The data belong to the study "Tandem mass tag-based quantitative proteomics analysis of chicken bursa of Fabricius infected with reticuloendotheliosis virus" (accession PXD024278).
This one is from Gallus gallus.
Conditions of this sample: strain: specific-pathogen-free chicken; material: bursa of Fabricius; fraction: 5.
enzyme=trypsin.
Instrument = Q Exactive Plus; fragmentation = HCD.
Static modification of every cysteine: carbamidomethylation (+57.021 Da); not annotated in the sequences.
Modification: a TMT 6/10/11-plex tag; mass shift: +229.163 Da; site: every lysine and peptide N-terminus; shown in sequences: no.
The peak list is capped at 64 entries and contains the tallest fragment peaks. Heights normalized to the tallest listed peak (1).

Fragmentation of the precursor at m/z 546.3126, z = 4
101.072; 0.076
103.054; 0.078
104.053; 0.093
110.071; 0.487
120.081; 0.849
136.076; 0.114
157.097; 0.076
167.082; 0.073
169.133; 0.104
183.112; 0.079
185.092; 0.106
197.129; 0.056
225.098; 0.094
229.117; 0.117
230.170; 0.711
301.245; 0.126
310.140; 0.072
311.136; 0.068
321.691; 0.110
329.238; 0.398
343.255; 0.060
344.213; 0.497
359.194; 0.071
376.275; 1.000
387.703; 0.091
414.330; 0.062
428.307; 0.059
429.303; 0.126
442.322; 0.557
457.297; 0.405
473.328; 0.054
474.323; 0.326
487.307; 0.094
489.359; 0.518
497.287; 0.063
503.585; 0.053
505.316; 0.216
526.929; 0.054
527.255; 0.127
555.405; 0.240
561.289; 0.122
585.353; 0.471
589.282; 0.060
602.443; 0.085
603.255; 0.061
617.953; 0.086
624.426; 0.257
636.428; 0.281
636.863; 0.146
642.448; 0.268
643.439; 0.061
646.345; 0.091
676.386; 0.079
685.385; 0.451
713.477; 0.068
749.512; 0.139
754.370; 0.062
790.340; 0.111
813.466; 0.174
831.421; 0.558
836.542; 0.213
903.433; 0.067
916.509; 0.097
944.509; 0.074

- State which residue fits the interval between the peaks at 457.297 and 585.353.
  Measured gap 128.056 versus residue mass 128.059: a match to glutamine (Q).

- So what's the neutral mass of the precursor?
  It is 2181.221 Da, since (m/z − 1.00728) × 4 gives that value.

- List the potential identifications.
  - NLQLDPPDSHSLFLK, probability 0.99

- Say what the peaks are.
  101.072 imm Q, 110.071 imm H, 120.081 imm F, 225.098 internal-SH, 229.117 internal-LD, 230.170 cleaved tag, 310.140 internal-DPP, 344.213 b1, 376.275 y1, 429.303 a2, 457.297 b2, 487.307 y6++, 489.359 y2, 585.353 b3, 636.428 y3, 636.863 y9++, 676.386 y10-H2O++, 685.385 y10++, 749.512 y4, 813.466 b5, 836.542 y5